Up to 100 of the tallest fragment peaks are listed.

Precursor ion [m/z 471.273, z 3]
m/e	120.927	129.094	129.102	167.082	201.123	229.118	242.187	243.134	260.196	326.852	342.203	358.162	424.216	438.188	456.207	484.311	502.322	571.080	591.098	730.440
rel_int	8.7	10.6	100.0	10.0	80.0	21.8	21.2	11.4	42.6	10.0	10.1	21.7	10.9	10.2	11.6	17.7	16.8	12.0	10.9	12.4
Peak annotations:
y2 +KL	260.196
y4 +EI	502.322
y6 +DI	730.440
b2 +LD	229.118
b3 +L	342.203
y2-H2O	242.187
y4-H2O	484.311
a2	201.123
internal IE	243.134
internal DIE	358.162
internal PSGVD	456.207
Suggested sequence: LDLPSGVDIEIKL [90%]
Matched intensity: 59%
Bonds covered: 5 of 12
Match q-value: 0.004
Species: Bacillus subtilis
Neutral mass: 1410.797 Da

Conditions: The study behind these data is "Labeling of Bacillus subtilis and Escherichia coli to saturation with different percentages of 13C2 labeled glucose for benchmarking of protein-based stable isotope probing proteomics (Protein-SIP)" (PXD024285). The study covers Escherichia coli and Bacillus subtilis subsp. subtilis 6051-HGW. Protein digestion was performed with trypsin. Peptides were fragmented with HCD and the spectra were recorded on Q Exactive Plus.